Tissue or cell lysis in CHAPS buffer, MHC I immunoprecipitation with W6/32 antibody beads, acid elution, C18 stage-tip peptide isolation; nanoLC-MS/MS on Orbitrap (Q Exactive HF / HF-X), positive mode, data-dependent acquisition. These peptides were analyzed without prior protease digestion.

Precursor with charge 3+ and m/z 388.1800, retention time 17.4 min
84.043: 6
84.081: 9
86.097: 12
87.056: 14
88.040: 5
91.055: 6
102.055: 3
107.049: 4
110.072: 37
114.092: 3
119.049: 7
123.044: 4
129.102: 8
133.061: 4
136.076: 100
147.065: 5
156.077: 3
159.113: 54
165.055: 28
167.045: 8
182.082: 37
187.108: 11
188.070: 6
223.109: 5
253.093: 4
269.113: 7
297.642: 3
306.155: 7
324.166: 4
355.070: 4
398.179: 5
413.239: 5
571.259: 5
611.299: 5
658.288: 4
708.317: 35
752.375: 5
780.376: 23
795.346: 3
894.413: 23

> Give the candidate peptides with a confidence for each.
{"SVHDRNANSY": 0.99}

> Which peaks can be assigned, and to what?
m/z 87.056: imm N
m/z 88.040: imm D
m/z 110.072: imm H
m/z 136.076: imm Y
m/z 159.113: a2
m/z 182.082: y1
m/z 187.108: b2
m/z 253.093: internal HD
m/z 269.113: y2
m/z 306.155: b3-18
m/z 324.166: b3
m/z 752.375: a7
m/z 780.376: b7
m/z 894.413: b8

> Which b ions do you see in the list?
b2, b3, b7 and b8.